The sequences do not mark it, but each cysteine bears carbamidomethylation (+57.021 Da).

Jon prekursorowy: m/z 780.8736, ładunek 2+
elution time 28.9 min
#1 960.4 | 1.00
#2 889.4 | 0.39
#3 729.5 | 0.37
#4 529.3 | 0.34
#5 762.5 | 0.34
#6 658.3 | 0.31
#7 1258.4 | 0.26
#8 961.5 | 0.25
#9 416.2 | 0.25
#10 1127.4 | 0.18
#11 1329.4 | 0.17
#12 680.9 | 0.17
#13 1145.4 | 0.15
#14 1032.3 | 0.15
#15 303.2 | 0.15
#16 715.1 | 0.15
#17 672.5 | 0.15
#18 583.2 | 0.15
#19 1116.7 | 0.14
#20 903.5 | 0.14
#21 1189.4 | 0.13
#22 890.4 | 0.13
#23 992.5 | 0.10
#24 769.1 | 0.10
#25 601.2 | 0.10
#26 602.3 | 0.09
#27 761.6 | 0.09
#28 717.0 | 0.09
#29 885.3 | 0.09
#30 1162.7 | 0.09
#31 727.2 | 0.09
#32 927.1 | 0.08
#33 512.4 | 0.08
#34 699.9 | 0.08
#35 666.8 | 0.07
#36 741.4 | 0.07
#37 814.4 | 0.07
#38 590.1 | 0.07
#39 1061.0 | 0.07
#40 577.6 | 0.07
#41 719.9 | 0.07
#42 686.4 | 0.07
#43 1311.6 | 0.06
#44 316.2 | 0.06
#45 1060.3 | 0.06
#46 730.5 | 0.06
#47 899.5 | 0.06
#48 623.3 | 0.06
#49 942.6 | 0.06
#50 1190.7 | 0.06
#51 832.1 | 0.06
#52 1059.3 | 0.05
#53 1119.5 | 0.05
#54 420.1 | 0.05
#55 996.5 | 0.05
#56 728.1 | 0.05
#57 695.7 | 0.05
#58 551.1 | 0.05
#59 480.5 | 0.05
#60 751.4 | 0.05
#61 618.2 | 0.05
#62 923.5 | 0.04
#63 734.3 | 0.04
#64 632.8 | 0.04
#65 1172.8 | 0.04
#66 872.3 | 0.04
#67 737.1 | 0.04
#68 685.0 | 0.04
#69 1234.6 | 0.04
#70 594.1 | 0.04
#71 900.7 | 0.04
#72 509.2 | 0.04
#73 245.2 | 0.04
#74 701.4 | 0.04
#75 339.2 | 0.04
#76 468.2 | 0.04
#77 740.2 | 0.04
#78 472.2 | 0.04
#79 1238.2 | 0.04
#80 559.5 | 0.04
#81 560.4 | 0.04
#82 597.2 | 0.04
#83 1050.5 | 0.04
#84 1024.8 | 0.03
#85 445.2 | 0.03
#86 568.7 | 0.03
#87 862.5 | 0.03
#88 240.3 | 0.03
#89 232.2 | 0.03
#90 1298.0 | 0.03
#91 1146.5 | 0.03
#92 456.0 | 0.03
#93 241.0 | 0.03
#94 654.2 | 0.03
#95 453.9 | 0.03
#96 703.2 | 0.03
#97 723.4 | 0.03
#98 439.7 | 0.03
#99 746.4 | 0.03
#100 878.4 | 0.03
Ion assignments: {"232.2": "y2", "303.2": "y3", "416.2": "y4", "529.3": "y5", "658.3": "y6", "729.5": "y7", "889.4": "y8", "960.4": "y9", "1116.7": "y11", "680.9": "y13²⁺", "316.2": "b3", "601.2": "b6", "903.5": "b9", "1032.3": "b10", "1145.4": "b11", "1258.4": "b12", "1329.4": "b13", "583.2": "b6-H2O", "654.2": "b7-H2O", "814.4": "b8-H2O", "885.3": "b9-H2O", "1127.4": "b11-H2O", "1311.6": "b13-H2O", "730.5": "y7 13C", "890.4": "y8 13C", "961.5": "y9 13C", "1146.5": "b11 13C"}
Likeliest peptide: AEDEGVACAEILAGR (99%)
PTMs: only the fixed ones; Elemental formula: C63H105N19O25S; Monoisotopic mass: 1559.7250 Da; Precursor error: +4.9 ppm; Bond coverage: 11 of 14; Protein: Dihydrolipoyl dehydrogenase (Q04933); Protein's organism: Trypanosoma brucei; Residues the ladder does not order: A1-E2, G5-V6, G14-R15

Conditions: Sample origin: Trypanosoma brucei. Recorded for this sample: material: cell lysate; treatment: affinity pull-down with TbUMSBP2 bait; extract: high-salt eluate, SDS-PAGE gel band, tryptic digest. Enzyme used for proteolysis: trypsin. Precursors were fragmented using CID; instrument: LTQ Orbitrap. Low-resolution MS/MS; allow 0.5 m/z on fragment masses.